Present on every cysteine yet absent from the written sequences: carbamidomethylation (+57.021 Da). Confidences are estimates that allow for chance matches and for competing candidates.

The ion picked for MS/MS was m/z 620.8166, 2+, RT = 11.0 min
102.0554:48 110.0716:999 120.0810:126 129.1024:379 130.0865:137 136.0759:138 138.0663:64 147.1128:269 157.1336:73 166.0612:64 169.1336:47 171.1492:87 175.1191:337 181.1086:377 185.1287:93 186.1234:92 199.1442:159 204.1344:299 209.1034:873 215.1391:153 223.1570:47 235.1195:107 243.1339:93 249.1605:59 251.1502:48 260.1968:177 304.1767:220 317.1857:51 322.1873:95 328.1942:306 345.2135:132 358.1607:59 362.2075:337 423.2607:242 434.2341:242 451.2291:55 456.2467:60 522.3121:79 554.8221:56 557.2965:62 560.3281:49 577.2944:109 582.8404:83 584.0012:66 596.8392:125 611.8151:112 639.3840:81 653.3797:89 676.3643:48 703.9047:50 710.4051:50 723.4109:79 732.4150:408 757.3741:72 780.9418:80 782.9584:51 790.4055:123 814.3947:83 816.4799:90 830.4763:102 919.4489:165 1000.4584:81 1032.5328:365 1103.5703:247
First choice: HALENVTSVDR
Assignment confidence: 0.99
PTMs: none
Molecular formula: C51H85N17O19
Calculated monoisotopic mass: 1239.6208 Da
Precursor mass error: -1.7 ppm
Cleavages seen: 7 of 10
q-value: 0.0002
From protein: m7GpppN-mRNA hydrolase (DCP2, P53550)
Peak assignments:
102.0554: imm. E
110.0716: imm. H
157.1336: int AL-CO
175.1191: y1
181.1086: a2
185.1287: int AL
209.1034: b2
304.1767: b3-H2O
322.1873: b3
451.2291: b4
456.2467: int LENV
577.2944: y5
611.8151: precursor-H2O^2+
676.3643: y6
790.4055: y7
919.4489: y8
1032.5328: y9
1103.5703: y10
Another precursor seems to contribute: LEDAGPAEDPTK/2 at m/z 621.79, with y1 147.1128, b2 243.1339, y3 345.2135, b3 358.1607, y7 757.3741, y8 814.3947, y10 1000.4584

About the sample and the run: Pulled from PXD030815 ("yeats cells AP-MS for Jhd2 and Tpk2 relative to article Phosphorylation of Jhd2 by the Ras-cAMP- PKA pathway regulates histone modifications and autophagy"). Source organism: Saccharomyces cerevisiae. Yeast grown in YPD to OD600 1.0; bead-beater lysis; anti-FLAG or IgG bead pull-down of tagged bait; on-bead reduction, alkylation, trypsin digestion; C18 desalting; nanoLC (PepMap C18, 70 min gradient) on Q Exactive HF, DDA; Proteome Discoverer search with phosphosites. Recorded for this sample: material: affinity-purified protein complexes from cell lysate; medium: YPD rich medium; time: grown to OD600 1.0; extract: anti-FLAG or IgG bead affinity purification, on-bead trypsin digest. Proteins were subjected to digestion with trypsin. Instrument used: Q Exactive HF. Fragmentation used: HCD.